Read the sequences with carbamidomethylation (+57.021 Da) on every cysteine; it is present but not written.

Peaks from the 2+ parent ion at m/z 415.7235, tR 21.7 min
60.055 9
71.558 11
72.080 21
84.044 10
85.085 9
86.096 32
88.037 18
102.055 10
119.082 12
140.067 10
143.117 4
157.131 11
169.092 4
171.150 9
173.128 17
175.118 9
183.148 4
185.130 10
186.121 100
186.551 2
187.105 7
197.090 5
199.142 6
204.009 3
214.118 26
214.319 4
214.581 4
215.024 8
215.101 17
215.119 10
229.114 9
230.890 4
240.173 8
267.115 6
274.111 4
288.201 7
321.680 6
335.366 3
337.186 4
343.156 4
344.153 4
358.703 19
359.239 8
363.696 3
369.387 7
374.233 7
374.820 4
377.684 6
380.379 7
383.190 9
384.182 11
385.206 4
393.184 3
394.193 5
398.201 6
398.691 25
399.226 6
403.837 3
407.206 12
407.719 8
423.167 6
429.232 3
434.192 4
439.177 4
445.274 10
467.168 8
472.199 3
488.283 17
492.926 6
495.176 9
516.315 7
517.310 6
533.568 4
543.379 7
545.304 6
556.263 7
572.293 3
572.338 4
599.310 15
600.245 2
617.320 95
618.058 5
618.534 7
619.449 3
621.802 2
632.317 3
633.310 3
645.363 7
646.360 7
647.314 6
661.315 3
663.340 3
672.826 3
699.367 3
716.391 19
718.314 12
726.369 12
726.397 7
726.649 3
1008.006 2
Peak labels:
175.118  y1
288.201  y2
359.239  y3
488.283  y4
617.320  y5
716.391  y6
358.703  y6(2+)
214.118  b2
343.156  b3
472.199  b4
599.310  y5-18
699.367  y6-17
197.090  b2-17
186.121  a2
407.206  prec-17(2+)
72.080  immonium V
84.044  immonium E-18
86.096  immonium L/I
102.055  immonium E
Proposed sequence: NVEEALR
Assignment confidence: high
Modified residues: none
Calculated mass: 829.4294 Da
Error: +3.7 ppm
Precursor neutral mass: 829.432 Da

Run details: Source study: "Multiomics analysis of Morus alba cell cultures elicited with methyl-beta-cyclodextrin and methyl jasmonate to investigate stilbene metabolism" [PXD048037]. This one is from Morus alba. Recorded for this sample: material: suspension culture cells; extract: total protein, phenol extraction, tryptic digest. Digested with trypsin. The measurements used 6550 iFunnel Q-TOF LC/MS as the mass spectrometer and CID for fragmentation.